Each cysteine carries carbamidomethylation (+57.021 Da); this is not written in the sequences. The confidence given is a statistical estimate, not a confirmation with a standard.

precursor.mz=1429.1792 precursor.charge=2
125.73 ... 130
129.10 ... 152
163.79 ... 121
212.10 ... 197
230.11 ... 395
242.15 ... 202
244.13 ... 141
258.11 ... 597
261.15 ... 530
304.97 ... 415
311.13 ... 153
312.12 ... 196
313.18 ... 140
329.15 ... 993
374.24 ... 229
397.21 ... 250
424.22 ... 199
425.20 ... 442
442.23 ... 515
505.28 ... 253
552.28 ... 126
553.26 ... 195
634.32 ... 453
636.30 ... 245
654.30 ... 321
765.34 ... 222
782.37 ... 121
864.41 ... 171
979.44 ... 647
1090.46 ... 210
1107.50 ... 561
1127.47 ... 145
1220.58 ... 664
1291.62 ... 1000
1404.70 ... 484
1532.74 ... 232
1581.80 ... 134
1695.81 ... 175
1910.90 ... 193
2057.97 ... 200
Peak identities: 261.15 y2 +NK | 374.24 y3 +L | 505.28 y4 +M | 634.32 y5 +E | 864.41 y7 +TE | 979.44 y8 +D | 1107.50 y9 +Q | 1220.58 y10 +L | 1291.62 y11 +A | 1404.70 y12 +L | 1532.74 y13 +Q | 1695.81 y14 +Y | 1910.90 y16 +NT | 2057.97 y17 +F | 258.11 b2 +QE | 329.15 b3 +A | 442.23 b4 +L | 129.10 y1-H2O | 244.13 y2-NH3 | 1090.46 y9-NH3 | 311.13 b3-H2O | 312.12 b3-NH3 | 424.22 b4-H2O | 425.20 b4-NH3 | 552.28 b5-H2O | 553.26 b5-NH3 | 654.30 b6-NH3 | 782.37 b7-H2O | 230.11 a2 | 242.15 LQ internal | 313.18 ALQ internal
What it could be:
#1 QEALQTEFNTYQLALQDTEEMLNK - almost certain
PTMs: none; Chemical formula: C123H193N31O45S; Error: -1.7 ppm; Explained intensity: 85%; Bond coverage: 17 of 23; Taxon: Mus musculus; Observed mass: 2856.344 Da; Stretches of unproven order: Q1-E2, Q5-E7, N9-T10, T18-E19, N23-K24

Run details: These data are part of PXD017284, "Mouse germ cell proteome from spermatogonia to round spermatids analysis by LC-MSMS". The biological source of the sample is Mus musculus. Conditions of this sample: material: male germ cells; time: round spermatids; fraction: fraction 1. Protease: trypsin. Mass spectrometer Q Exactive HF, fragmentation HCD.